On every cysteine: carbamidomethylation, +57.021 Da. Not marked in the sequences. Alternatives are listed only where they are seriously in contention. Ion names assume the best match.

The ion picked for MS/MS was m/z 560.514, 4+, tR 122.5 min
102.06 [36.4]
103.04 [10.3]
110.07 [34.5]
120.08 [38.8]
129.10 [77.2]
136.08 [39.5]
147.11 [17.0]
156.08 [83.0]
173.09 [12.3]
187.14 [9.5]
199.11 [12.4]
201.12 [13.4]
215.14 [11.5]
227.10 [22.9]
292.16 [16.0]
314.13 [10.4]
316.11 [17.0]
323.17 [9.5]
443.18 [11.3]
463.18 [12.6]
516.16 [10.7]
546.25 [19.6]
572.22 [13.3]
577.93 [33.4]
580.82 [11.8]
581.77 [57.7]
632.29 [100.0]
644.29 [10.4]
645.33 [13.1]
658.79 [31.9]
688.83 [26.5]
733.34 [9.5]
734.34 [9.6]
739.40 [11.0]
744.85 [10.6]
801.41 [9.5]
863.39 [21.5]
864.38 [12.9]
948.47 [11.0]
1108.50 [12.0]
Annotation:
ion	m/z
y10 2+	632.29
y1	156.08
y9 2+	581.77
imm. Y	136.08
imm. F	120.08
imm. E	102.06
imm. H	110.07
y11 2+	688.83
int. PE	227.10
y8 2+	546.25
y2	316.11
b2	292.16
int. PESEE	572.22
y3	463.18
int. PE-CO	199.11
int. TA	173.09
int. LT	215.14
int. PESE	443.18
int. PES	314.13
b6	734.34
int. LT-CO	187.14
Peptide: YKPESEELTAERITEFCH, firm, 99%
Elemental formula: C97H147N25O34S
Explained intensity: 64%
Protein match: Protein disulfide-isomerase (P4HB, P07237)
Residues: 327-344
Protein's organism: Homo sapiens

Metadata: Species of origin: Homo sapiens. Peptides were fragmented with HCD.